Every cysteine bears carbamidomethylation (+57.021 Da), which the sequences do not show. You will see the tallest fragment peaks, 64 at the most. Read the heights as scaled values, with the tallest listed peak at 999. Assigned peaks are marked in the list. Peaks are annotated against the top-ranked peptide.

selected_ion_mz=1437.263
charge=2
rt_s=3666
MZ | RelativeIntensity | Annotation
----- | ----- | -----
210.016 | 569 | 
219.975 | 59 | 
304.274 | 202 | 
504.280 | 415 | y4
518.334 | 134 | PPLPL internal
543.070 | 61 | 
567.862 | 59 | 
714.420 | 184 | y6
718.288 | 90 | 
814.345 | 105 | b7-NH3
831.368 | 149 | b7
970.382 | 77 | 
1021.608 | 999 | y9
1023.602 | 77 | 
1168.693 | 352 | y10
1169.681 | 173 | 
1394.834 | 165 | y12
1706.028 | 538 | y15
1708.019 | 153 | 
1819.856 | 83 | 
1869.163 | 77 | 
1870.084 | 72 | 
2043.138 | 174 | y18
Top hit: LCTDQNVSSYPTILIFPPLPLPPYK
Confidence: very likely
PTMs: only the fixed ones; Matched intensity: 65%; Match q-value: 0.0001; Species: Toxoplasma gondii; Measured neutral mass: 2872.511 Da

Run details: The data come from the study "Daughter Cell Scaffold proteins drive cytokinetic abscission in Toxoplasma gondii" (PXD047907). The biological material was derived from Toxoplasma gondii GT1. Experimental condition: material: tachyzoites. Protein digestion was performed with trypsin. Measured on Q Exactive.